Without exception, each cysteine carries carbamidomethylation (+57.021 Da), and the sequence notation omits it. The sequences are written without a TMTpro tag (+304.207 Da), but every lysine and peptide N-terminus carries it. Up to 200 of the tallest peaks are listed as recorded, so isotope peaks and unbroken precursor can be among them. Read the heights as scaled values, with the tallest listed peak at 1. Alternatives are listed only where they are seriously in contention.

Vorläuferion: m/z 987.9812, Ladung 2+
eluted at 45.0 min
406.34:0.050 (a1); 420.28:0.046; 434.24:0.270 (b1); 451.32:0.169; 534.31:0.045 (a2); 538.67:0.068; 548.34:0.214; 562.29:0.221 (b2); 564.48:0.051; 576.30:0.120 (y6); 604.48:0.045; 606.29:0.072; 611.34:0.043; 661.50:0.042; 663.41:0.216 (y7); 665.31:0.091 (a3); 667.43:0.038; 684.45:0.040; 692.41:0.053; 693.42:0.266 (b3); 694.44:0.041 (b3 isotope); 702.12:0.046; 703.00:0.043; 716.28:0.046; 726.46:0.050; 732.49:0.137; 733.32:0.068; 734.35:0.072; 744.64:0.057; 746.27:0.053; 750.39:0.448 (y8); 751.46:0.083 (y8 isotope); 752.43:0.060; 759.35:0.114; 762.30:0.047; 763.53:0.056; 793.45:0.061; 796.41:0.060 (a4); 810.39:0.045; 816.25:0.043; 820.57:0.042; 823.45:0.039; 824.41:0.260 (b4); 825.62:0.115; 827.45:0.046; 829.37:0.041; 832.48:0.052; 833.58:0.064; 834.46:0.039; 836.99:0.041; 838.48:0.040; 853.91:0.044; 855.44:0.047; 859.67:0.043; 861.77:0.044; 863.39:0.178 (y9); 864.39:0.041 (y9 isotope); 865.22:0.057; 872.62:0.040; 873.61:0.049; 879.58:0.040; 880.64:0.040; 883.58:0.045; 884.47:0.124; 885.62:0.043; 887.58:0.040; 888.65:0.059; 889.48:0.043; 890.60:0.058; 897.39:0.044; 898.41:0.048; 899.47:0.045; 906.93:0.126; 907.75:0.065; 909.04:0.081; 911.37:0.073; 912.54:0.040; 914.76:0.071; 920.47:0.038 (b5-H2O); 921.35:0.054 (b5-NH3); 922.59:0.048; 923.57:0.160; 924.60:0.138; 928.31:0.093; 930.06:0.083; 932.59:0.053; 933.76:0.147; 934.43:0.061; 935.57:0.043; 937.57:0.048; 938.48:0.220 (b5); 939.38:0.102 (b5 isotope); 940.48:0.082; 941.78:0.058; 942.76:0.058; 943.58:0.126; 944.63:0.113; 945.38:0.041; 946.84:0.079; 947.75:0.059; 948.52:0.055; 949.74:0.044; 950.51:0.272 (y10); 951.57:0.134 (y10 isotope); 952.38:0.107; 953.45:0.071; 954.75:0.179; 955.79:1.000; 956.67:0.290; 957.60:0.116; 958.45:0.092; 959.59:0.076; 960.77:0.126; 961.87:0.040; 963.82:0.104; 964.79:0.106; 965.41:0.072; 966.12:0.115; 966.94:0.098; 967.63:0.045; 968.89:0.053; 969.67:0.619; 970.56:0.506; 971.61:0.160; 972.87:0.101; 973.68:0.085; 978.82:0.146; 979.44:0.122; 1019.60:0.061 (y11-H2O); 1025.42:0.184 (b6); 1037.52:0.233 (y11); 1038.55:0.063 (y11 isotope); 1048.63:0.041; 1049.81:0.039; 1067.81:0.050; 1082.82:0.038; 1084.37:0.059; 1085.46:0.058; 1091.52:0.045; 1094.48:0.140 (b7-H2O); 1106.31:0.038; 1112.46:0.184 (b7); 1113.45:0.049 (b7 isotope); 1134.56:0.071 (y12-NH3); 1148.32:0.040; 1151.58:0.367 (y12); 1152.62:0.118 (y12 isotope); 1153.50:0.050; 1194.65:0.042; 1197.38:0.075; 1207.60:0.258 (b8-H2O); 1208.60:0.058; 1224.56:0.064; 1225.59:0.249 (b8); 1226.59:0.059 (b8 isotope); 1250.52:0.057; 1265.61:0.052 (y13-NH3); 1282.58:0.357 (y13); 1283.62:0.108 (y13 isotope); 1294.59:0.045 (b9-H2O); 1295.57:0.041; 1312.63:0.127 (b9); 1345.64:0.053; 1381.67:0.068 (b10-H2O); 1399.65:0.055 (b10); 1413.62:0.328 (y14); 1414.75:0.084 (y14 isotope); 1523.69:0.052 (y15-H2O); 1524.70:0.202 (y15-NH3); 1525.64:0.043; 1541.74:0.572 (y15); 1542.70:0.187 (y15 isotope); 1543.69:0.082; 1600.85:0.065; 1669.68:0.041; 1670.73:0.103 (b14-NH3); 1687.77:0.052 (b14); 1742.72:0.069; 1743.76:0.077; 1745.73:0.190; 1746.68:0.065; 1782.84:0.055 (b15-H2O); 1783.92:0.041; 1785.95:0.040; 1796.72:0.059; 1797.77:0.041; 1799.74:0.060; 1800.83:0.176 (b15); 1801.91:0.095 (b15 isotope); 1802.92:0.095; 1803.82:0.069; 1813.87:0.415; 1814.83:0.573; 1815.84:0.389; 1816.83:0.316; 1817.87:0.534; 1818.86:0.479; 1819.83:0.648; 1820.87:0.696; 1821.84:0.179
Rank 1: EQMMNSSISSGSGSLR - 0.99
Monoisotopic mass: 1973.9471 Da | Mass error: +0.4 ppm | Intensity explained: 33% | Cleavages seen: 12 of 15 | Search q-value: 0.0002 | Taxon: Homo sapiens | Neutral mass: 1973.948 Da | Stretches of unproven order: G11-S14

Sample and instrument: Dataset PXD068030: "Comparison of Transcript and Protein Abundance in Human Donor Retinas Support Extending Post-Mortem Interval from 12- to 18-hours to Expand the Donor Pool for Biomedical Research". The sample was sourced from Homo sapiens. The sample: material: retina (macular punch inferior to fovea); mixed in multiplex: post-mortem interval 12 h and 18 h, 7 donors; fraction: high pH fraction 21% acetonitrile. Protease: trypsin. Tandem mass spectra were obtained on Orbitrap Eclipse by means of CID fragmentation. Fragment masses are of low resolution, good to about 0.5 m/z.